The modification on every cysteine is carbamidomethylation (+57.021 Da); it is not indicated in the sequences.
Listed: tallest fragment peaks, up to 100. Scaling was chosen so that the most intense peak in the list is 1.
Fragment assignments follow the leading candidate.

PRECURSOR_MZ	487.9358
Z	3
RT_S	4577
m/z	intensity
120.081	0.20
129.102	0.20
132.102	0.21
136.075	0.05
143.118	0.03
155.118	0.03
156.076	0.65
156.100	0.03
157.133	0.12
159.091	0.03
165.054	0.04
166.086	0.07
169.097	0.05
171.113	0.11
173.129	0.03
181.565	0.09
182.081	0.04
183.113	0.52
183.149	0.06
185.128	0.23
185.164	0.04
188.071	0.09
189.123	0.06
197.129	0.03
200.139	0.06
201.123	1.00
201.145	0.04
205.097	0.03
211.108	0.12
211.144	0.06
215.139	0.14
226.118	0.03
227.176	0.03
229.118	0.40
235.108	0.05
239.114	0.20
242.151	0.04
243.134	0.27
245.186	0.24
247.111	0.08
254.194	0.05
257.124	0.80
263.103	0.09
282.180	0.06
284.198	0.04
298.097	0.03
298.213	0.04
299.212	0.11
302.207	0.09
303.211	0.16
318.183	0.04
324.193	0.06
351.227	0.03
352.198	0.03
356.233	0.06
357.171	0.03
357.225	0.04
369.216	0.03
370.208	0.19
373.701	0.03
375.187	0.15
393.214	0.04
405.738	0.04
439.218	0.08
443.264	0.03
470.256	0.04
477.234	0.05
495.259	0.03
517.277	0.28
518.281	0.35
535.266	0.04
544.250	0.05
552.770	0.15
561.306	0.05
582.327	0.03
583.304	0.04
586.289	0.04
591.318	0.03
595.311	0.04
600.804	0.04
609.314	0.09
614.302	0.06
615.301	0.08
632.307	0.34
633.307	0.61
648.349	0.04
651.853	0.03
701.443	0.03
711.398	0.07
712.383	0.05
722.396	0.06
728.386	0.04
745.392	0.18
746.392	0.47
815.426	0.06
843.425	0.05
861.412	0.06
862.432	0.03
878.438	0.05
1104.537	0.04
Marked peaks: {"imm. F": 120.081, "y1+": 132.102, "b2-NH3+": 183.113, "b2+": 200.139, "y2-H2O+": 227.176, "y2+": 245.186, "b3-NH3+": 282.180, "b3+": 299.212, "internal AVF": 318.183, "b7++": 373.701, "b9++": 495.259, "b10-NH3++": 544.250, "b10++": 552.770, "b5+": 561.306, "b11-NH3++": 600.804, "b11++": 609.314, "b7-H2O+": 728.386, "b7+": 746.392, "b8+": 861.412, "b10+": 1104.537}
Proposed peptide: KAVFDANN(+0.98)KDILL
Certainty: 80%
Could also be: KAVFDAN(+0.98)NKDILL, probability 15%
The site of the modification is ambiguous.
Source protein: Active breakpoint cluster region-related protein (ABR, Q12979); Organism: Homo sapiens; Precursor neutral mass: 1460.786 Da

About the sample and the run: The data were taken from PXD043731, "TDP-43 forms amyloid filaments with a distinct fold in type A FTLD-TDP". Taxonomy: Homo sapiens. The protease used was chymotrypsin. Precursors were fragmented using HCD; instrument: Orbitrap Eclipse.